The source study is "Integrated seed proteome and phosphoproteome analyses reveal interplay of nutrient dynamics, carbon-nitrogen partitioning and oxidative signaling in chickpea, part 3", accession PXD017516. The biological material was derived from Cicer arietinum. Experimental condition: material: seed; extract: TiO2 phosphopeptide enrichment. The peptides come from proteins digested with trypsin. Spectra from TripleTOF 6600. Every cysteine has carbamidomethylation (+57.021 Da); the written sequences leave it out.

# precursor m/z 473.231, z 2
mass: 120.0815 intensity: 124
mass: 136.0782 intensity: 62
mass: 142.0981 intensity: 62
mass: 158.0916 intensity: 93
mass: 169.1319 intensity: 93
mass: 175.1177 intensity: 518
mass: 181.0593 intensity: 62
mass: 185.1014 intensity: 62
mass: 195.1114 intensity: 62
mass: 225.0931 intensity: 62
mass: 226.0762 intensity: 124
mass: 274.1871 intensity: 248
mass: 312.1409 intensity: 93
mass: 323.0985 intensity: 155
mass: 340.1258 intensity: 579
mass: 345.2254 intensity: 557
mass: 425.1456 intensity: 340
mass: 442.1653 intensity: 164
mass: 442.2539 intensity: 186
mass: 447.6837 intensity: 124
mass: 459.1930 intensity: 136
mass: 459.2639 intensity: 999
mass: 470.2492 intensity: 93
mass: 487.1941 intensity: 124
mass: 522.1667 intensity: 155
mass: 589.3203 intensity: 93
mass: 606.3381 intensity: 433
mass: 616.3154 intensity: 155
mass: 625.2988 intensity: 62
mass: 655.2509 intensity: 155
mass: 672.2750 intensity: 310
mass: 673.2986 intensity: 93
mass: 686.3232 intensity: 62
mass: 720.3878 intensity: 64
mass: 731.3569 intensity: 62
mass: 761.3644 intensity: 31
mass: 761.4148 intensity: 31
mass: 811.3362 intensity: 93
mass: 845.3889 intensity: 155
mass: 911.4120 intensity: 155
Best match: [Gln->pyro-Glu]-QNNFNAVR (99%)
Mods: cyclisation to pyroglutamate on the N-terminus; Theoretical neutral mass: 944.4464 Da; Explained intensity: 60%; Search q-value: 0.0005; Stretches of unproven order: Q1-N2
Interpreted peaks:
459.2639 y(4)
340.1258 b(3)
345.2254 y(3)
175.1177 y(1)
606.3381 y(5)
672.2750 b(6)
274.1871 y(2)
323.0985 b(3)-17
655.2509 b(6)-17
120.0815 immonium F
487.1941 b(4)
158.0916 y(1)-17
720.3878 y(6)